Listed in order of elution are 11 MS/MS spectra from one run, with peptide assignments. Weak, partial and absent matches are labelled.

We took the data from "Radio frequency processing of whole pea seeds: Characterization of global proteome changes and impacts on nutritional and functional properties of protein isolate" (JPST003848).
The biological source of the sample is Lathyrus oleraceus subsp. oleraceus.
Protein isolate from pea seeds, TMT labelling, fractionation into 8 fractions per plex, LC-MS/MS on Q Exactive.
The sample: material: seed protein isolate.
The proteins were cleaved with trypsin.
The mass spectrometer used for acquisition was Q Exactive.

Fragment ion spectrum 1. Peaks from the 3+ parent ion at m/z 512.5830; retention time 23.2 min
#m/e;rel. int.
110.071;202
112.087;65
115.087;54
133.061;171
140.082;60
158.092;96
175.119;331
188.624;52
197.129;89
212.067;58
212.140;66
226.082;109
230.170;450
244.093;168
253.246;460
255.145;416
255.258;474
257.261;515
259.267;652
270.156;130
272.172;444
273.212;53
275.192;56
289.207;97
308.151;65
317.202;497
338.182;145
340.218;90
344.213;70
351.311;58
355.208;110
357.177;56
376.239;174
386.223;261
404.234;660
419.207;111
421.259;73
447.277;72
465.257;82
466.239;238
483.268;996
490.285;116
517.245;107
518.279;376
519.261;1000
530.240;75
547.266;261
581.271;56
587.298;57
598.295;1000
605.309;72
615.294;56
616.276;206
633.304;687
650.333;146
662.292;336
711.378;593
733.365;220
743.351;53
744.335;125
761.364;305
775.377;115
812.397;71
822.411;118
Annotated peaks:
  175.119 y1
  272.172 y2
  419.207 y3
  547.266 y4
  662.292 y5
  775.377 y6
  317.202 b1
  404.234 b2
  519.261 b3
  633.304 b4
  761.364 b5
  158.092 y1-NH3
  255.145 y2-NH3
  355.208 y3-CH4SO
  483.268 y4-CH4SO
  530.240 y4-NH3
  598.295 y5-CH4SO
  711.378 y6-CH4SO
  386.223 b2-H2O
  615.294 b4-H2O
  616.276 b4-NH3
  743.351 b5-H2O
  744.335 b5-NH3
  289.207 a1
  376.239 a2
  605.309 a4
  733.365 a5
  244.093 internal-DQ
  357.177 internal-QLD
  112.087 Imm-R-NH3
  230.170 intact tag
Sequences that fit: {"[TMT6plex]-SSN[Deamidated]NQLDQM[Oxidation]PR": "55%", "[TMT6plex]-SSNN[Deamidated]QLDQM[Oxidation]PR": "40%"}

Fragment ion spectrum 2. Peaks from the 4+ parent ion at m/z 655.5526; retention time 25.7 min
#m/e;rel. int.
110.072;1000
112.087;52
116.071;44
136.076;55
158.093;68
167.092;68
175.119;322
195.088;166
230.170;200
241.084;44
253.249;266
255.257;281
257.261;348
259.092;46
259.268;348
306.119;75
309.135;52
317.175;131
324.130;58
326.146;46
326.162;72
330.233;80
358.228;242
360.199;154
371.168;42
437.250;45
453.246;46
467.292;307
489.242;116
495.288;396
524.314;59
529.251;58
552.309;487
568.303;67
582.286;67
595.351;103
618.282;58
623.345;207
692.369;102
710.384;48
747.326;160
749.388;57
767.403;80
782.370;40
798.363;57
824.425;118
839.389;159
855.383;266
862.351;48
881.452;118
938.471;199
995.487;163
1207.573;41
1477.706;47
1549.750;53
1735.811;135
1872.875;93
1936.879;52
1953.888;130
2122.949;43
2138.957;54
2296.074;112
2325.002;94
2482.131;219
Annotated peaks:
  175.119 y1
  360.199 y3
  489.242 y4
  618.282 y5
  747.326 y6
  862.351 y7
  1477.706 y10
  1953.888 y14
  2296.074 y16
  2482.131 y18
  195.088 b2
  324.130 b3
  1872.875 b13
  158.093 y1-NH3
  306.119 b3-H2O
  167.092 a2
  529.251 internal-GEWR
  110.072 Imm-H
  112.087 Imm-R-NH3
  136.076 Imm-Y
  230.170 intact tag
Sequences that fit: {"HGEWRPSYEK[TMT6plex]EEDEEEGQR": "99%"}
Theoretical neutral mass: 2618.1836 Da
Cleavages seen: 11 of 18

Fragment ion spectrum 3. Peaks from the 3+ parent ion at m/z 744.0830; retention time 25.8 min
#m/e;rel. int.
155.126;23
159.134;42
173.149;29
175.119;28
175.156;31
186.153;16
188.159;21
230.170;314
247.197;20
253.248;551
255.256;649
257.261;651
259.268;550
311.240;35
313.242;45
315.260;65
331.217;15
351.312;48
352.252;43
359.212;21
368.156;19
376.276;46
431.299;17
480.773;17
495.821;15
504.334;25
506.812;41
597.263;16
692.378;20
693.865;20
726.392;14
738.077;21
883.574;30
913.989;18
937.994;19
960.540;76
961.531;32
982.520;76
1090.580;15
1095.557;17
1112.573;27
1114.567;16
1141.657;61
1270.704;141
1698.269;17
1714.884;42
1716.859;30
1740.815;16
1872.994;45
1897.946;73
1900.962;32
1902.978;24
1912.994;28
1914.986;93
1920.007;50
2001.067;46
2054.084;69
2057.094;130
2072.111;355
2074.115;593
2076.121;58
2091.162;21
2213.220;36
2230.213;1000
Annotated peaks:
  376.276 y1
  504.334 y2
  431.299 y3²⁺
  506.812 y4²⁺
  1141.657 y5
  1270.704 y6
  359.212 b1
  960.540 b4
  480.773 b4²⁺
  331.217 a1
  738.077 precursor-H2O³⁺
  230.170 intact tag
Sequences that fit: {"[TMT6plex]-EK[TMT6plex]EDEEEK[TMT6plex]QK[TMT6plex] and a sodium ion in place of a proton (+21.982 Da), position not fixed by the fragments": "40%", "something unlisted": "60%"}

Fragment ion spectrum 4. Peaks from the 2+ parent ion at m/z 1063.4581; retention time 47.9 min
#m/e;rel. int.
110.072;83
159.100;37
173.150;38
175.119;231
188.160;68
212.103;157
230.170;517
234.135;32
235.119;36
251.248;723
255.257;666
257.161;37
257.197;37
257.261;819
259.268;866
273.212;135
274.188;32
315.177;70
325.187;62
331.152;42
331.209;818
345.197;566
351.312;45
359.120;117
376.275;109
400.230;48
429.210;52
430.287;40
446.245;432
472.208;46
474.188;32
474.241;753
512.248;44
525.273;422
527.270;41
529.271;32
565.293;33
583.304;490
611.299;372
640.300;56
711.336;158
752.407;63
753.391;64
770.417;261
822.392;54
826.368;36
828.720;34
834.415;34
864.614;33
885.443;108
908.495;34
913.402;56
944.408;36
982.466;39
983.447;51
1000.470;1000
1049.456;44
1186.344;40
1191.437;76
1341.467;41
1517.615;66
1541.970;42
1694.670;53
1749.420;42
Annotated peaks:
  376.275 y1
  525.273 y2
  640.300 y3
  711.336 y4
  826.368 y5
  913.402 y6
  1191.437 y8
  345.197 b1
  474.241 b2
  611.299 b3
  822.392 b5
  446.245 a2
  583.304 a3
  325.187 internal-PNL
  110.072 Imm-H
  230.170 intact tag
Sequences that fit: {"[+229.1629]-DEHPNLC[+45.9877]ESDADC[+45.9877]K[+229.1629]": "90%"}

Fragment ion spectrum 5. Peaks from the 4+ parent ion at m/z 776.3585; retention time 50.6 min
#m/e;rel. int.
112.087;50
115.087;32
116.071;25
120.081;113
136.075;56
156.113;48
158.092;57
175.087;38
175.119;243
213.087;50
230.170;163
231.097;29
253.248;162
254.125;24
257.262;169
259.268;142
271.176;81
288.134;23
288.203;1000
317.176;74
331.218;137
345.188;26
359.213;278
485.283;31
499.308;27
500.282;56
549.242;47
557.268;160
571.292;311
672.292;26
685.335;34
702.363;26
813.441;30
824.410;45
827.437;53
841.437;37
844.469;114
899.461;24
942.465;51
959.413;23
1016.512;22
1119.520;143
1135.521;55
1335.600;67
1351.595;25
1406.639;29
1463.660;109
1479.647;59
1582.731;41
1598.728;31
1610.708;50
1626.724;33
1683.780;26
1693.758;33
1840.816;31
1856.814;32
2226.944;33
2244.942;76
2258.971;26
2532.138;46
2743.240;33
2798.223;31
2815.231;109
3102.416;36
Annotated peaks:
  175.119 y1
  288.203 y2
  500.282 y4
  844.469 y7
  2532.138 y21
  359.213 b1
  571.292 b3
  685.335 b4
  841.437 b5
  1119.520 b7
  1335.600 b9
  1406.639 b10
  1463.660 b11
  1840.816 b14
  2258.971 b17
  2815.231 b22
  158.092 y1-NH3
  271.176 y2-NH3
  827.437 y7-NH3
  942.465 y8-NH3
  824.410 b5-NH3
  1693.758 b13-H2O
  2798.223 b22-NH3
  331.218 a1
  813.441 a5
  3102.416 precursor
  213.087 internal-PD
  231.097 internal-TE
  345.188 internal-STR
  549.242 internal-DNRY
  112.087 Imm-R-NH3
  120.081 Imm-F
  136.075 Imm-Y
  230.170 intact tag
Sequences that fit: {"[TMT6plex]-EPDNRYDSEAGFTETW[Oxidation]DSTRPDLR": "65%", "something unlisted": "35%"}

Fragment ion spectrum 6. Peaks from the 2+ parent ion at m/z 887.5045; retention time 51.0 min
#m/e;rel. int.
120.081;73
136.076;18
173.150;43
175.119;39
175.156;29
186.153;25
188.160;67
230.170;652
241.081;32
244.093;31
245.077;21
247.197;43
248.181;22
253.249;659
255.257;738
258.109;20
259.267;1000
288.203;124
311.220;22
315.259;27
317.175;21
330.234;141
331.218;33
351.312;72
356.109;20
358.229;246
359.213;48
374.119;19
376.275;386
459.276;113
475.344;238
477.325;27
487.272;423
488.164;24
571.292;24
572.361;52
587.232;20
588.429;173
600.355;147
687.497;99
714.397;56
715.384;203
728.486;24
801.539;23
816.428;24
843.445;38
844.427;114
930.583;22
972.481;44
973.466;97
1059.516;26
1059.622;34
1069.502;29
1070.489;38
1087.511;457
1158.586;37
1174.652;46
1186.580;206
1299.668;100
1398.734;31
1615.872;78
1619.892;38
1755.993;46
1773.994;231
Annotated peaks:
  376.275 y1
  475.344 y2
  588.429 y3
  687.497 y4
  801.539 y5
  930.583 y6
  1059.622 y7
  1174.652 y8
  358.229 b1
  487.272 b2
  600.355 b3
  715.384 b4
  844.427 b5
  973.466 b6
  1087.511 b7
  1186.580 b8
  1299.668 b9
  1398.734 b10
  1069.502 b7-H2O
  1070.489 b7-NH3
  330.234 a1
  459.276 a2
  572.361 a3
  816.428 a5
  1059.516 a7
  1158.586 a8
  1773.994 precursor
  244.093 internal-EN
  245.077 internal-N[Deamidated]E
  356.109 internal-N[Deamidated]EE-H2O
  374.119 internal-N[Deamidated]EE
  488.164 internal-N[Deamidated]EEN
  230.170 intact tag
Sequences that fit: {"[TMT6plex]-QEIN[Deamidated]EENVIVK[TMT6plex]": "99%"}
Theoretical neutral mass: 1772.9926 Da
Cleavages seen: 10 of 10

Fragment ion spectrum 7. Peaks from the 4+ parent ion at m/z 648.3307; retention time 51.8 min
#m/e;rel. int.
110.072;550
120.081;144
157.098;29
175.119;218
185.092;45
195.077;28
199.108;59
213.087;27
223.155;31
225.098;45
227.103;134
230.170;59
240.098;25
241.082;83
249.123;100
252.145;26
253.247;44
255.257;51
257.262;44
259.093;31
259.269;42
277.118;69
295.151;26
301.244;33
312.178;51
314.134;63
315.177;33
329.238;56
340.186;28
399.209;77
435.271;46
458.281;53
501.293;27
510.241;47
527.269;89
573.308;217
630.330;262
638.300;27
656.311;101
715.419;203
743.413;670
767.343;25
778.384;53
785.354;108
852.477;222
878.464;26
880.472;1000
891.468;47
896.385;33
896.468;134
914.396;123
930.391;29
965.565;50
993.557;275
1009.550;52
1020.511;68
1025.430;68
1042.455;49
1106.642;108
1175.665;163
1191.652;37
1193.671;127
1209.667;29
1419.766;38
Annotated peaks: no assignments
Sequences that fit: no confident match

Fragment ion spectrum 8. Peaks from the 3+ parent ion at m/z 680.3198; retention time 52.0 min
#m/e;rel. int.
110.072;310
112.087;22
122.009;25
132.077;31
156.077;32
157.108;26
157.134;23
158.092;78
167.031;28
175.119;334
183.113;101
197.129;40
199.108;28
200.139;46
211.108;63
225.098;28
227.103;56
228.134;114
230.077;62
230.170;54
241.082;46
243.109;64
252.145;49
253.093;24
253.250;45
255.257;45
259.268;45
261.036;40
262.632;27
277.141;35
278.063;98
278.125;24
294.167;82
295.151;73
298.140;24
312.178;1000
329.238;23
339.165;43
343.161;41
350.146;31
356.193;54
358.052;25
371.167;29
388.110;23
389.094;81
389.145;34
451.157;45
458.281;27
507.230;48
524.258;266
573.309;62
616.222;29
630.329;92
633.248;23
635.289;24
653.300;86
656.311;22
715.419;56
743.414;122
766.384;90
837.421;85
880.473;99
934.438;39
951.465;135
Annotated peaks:
  175.119 y1
  312.178 y2
  524.258 y4
  262.632 y4²⁺
  653.300 y5
  766.384 y6
  837.421 y7
  951.465 y8
  228.134 b2
  356.193 b3
  633.248 b5
  157.108 y1-H2O
  158.092 y1-NH3
  294.167 y2-H2O
  295.151 y2-NH3
  507.230 y4-NH3
  635.289 y5-H2O
  934.438 y8-NH3
  211.108 b2-NH3
  339.165 b3-NH3
  616.222 b5-NH3
  200.139 a2
  199.108 internal-EP-CO
  225.098 internal-DH-CO
  227.103 internal-EP
  230.077 internal-DN
  243.109 internal-NQ
  253.093 internal-DH
  278.063 internal-QC[+45.9877]
  343.161 internal-LDN
  350.146 internal-PDH
  110.072 Imm-H
  112.087 Imm-R-NH3
Sequences that fit: {"LNQC[+45.9877]QLDNINALEPDHR": "90%"}

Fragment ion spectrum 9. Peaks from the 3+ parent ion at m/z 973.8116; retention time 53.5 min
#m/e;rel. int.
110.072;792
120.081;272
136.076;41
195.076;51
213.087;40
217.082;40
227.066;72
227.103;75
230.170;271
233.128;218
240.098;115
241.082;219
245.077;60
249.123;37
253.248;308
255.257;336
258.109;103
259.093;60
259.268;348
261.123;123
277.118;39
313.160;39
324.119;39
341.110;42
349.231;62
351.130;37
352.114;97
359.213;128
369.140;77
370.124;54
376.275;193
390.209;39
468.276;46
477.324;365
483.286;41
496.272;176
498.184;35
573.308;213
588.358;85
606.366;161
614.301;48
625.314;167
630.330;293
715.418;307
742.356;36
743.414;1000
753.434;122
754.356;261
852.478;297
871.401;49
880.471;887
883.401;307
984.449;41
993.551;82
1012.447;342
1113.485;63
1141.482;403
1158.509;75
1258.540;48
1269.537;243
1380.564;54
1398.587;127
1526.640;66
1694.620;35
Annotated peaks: no assignments
Sequences that fit: not identified

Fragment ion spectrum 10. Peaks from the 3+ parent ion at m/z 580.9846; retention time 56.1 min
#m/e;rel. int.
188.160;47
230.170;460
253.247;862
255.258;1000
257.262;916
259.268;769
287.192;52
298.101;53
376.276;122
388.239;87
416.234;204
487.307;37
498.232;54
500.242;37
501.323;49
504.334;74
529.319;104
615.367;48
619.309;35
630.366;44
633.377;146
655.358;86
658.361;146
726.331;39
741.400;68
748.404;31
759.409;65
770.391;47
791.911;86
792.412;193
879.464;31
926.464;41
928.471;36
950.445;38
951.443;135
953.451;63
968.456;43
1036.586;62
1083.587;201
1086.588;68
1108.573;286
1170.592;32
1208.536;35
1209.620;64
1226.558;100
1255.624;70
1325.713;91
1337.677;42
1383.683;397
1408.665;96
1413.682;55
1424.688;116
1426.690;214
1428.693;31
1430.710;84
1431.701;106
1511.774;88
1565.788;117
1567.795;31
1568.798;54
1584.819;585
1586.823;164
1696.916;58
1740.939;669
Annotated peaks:
  376.276 y1
  504.334 y2
  633.377 y3
  770.391 y4
  1083.587 y7
  1325.713 y9
  287.192 b1
  416.234 b2
  529.319 b3
  658.361 b4
  759.409 b5
  1108.573 b8
  487.307 y2-NH3
  615.367 y3-H2O
  741.400 b5-H2O
  388.239 a2
  501.323 a3
  630.366 a4
  1740.939 precursor
  230.170 intact tag
Sequences that fit: {"[TMT6plex]-GELETVLDEQK[TMT6plex] with a sodium ion in place of a proton (+21.982 Da) (unlocalised)": "90%"}
Organism: Pisum sativum

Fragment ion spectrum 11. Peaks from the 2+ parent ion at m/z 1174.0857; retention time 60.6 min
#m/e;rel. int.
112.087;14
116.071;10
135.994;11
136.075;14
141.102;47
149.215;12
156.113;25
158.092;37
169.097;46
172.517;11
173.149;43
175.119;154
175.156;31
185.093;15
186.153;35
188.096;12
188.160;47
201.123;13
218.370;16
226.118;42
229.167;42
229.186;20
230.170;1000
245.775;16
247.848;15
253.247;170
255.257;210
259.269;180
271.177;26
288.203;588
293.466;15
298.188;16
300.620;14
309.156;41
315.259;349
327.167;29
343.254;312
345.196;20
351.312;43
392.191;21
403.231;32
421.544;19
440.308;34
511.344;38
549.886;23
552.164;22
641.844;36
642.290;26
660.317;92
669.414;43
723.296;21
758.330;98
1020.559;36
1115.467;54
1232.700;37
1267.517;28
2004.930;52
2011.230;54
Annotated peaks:
  175.119 y1
  288.203 y2
  403.231 y3
  758.330 y6
  1115.467 y9
  2004.930 y18
  343.254 b1
  440.308 b2
  511.344 b3
  669.414 b5
  1020.559 b8
  1232.700 b10
  158.092 y1-NH3
  271.177 y2-NH3
  315.259 a1
  141.102 internal-PA-CO
  169.097 internal-PA
  226.118 internal-PAG
  327.167 internal-PAGT
  112.087 Imm-R-NH3
  136.075 Imm-Y
  230.170 intact tag
Sequences that fit: {"[TMT6plex]-IPAGTTSYLVNQDD[Dehydrated]EEDLR": "30%", "[TMT6plex]-LPAGTTSYLVNQDD[Dehydrated]EEDLR": "30%", "[TMT6plex]-IPAGTTSYLVNQDDE[Dehydrated]EDLR": "10%", "[TMT6plex]-IPAGTTSYLVNQDDEE[Dehydrated]DLR": "10%", "something unlisted": "20%"}